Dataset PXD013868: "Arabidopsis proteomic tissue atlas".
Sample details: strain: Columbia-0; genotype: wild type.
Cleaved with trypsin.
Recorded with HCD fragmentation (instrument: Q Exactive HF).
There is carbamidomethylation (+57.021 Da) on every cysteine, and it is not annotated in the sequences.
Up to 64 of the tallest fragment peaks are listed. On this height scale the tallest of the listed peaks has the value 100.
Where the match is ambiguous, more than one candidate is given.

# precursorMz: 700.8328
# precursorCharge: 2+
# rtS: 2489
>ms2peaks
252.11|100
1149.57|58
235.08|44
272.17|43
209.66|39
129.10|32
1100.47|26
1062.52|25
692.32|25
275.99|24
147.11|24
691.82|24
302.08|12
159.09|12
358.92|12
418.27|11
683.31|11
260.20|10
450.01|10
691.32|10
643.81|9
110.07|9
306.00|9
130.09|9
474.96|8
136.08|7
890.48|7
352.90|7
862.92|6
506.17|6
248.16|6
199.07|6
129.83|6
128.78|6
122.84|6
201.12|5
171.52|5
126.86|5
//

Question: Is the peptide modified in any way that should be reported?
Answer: No, there is none to report.

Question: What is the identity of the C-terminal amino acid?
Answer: The residue is lysine (K).

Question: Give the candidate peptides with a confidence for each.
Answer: NHSGDTEIESAIK
How sure: 99%
Alternatives: none

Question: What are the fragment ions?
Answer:
252.11 b2
1149.57 y11
235.08 b2-NH3
129.10 y1-H2O
1062.52 y10
692.32 p-NH3 2+
147.11 y1
418.27 y4
260.20 y2
643.81 y12 2+
110.07 Imm-H
130.09 y1-NH3
890.48 y8

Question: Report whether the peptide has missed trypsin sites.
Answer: Missed sites: 0.

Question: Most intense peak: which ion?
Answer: The signal at m/z 252.11 is annotated b2: the first 2 residues (NH), charge 1+.